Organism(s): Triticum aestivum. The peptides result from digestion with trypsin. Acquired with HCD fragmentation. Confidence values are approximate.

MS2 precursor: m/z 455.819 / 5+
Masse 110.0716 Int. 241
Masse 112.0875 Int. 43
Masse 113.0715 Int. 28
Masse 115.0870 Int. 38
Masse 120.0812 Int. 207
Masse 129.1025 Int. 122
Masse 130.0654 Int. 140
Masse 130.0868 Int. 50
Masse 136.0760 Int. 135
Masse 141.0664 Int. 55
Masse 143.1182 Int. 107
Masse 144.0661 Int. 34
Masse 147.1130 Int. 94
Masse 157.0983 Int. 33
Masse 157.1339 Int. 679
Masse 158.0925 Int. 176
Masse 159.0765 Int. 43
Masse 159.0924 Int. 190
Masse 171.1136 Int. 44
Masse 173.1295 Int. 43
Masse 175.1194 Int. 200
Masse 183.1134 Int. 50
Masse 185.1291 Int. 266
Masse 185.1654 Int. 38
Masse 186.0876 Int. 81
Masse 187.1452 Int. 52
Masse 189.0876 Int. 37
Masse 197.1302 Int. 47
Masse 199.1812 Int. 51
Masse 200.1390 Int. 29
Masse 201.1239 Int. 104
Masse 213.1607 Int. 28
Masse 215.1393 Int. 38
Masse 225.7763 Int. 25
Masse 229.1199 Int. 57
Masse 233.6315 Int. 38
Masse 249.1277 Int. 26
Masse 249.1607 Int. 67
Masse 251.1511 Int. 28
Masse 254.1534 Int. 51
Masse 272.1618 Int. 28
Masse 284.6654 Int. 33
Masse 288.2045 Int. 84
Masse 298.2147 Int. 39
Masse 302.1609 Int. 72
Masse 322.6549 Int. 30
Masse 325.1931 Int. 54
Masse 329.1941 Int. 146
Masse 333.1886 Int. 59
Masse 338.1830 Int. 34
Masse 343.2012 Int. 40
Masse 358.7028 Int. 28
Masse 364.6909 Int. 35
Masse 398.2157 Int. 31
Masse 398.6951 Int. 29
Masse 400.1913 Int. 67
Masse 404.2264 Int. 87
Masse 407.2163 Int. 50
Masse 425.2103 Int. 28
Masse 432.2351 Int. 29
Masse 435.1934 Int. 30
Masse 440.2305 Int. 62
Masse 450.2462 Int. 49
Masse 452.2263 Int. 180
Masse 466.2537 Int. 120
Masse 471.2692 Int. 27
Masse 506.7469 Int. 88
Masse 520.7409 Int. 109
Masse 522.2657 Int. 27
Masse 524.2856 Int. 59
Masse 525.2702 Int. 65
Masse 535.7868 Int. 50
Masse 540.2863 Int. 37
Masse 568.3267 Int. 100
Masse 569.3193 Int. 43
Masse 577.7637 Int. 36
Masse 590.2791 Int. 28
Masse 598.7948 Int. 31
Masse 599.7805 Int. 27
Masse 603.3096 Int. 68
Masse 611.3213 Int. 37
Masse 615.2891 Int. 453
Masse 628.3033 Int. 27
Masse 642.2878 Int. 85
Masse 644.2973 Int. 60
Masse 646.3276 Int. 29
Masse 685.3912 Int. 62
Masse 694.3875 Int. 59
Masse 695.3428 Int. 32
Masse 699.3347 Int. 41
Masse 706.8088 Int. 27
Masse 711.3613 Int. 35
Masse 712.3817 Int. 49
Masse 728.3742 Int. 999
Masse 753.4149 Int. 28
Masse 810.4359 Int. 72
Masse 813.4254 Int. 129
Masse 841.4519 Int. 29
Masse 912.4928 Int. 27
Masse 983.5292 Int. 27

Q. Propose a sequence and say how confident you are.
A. RPADAERDEWGEFLHHPGR, 99%

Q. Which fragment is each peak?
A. y1 175.1194, y3 329.1941, y4 466.2537, y4++ 233.6315, y5 603.3096, y5++ 302.1609, y6++ 358.7028, y7++ 432.2351, y9++ 525.2702, b3 325.1931, b4 440.2305, b9++ 520.7409, b11++ 642.2878, b12++ 706.8088, y1-NH3 158.0925, precursor-H2O^5 452.2263, immonium H 110.0716, immonium R-NH3 112.0875, immonium F 120.0812, immonium W 159.0924